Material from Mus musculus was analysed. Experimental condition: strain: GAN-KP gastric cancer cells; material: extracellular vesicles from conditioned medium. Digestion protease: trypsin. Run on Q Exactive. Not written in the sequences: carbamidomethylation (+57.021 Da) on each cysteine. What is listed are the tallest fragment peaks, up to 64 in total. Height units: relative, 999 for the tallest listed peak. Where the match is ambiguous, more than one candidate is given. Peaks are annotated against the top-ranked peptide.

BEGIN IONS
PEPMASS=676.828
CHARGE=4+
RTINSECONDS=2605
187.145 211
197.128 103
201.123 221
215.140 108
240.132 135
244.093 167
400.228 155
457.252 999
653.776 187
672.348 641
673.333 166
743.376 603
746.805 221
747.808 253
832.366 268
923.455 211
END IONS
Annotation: 201.123: internal-VT, 400.228: y4, 457.252: y5, 653.776: b11²⁺, 672.348: y7, 743.376: y8, 746.805: b12²⁺
First choice: SDPDHHIIEDM(+15.99)WLGVTVASQGPAGR
Probability: 0.90
PTMs: oxidation on M11
Formula: C116H178N34O39S
Theoretical neutral mass: 2703.2711 Da
Measured neutral mass: 2703.283 Da